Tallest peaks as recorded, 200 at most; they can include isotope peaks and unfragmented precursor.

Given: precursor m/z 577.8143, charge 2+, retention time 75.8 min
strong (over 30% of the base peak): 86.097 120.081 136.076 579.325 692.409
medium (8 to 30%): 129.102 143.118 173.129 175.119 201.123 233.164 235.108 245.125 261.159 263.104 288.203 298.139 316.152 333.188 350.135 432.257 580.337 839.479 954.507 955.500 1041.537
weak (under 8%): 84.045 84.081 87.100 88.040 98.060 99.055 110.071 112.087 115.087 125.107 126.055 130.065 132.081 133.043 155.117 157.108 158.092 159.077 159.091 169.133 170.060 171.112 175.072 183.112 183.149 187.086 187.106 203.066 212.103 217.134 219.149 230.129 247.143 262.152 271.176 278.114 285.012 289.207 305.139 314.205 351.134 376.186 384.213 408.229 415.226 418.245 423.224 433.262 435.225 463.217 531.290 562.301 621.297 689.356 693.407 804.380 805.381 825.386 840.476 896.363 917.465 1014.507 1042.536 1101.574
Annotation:
y1: 175.12
y2: 262.15
y3: 333.19
y4: 432.26
y6: 692.41
y7: 839.48
y8: 954.51
y9: 1041.54
b2: 201.12
b3: 316.15
b4: 463.22
y1-H2O: 157.11
y1-NH3: 158.09
y2-NH3: 245.13
y4-NH3: 415.23
y5-NH3: 562.30
b2-H2O: 183.11
b3-H2O: 298.14
a2: 173.13
a4: 435.23
VA-CO internal: 143.12
AS internal: 159.08
VA internal: 171.11
SD-CO internal: 175.07
SD internal: 203.07
FV-CO internal: 219.15
FL-CO internal: 233.16
DF-CO internal: 235.11
FV internal: 247.14
FL internal: 261.16
DF internal: 263.10
SDF internal: 350.14
DFL internal: 376.19
FLF internal: 408.23
imm. L/I: 86.10
imm. D: 88.04
imm. R-NH3: 112.09
imm. F: 120.08
imm. L/I isotope: 87.10
y4 isotope: 433.26
y6 isotope: 693.41
y7 isotope: 840.48
y9 isotope: 1042.54
Candidate: LSDFLFVASR
Confidence: 0.99
Not ruled out: n/a
Modifications: none | Elemental formula: C54H83N13O15 | Calculated monoisotopic mass: 1153.6132 Da | Share of listed intensity explained: 66% | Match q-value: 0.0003
Probable second peptide in the scan: GGYFPVPPIDSAQDIR, charge 3, m/z 577.96; its peaks: b3 278.11, y2 288.20, y4 531.29, y6 689.36, y7 804.38, y8 917.47

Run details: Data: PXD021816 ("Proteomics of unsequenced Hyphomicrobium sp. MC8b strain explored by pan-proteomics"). organism=Hyphomicrobium sp. MC8b. Recorded for this sample: strain: MC8b; material: cells; medium: mineral minimal medium; time: exponential phase; genome: PRJEB40967. The protease here was trypsin. MS instrument: Q Exactive HF.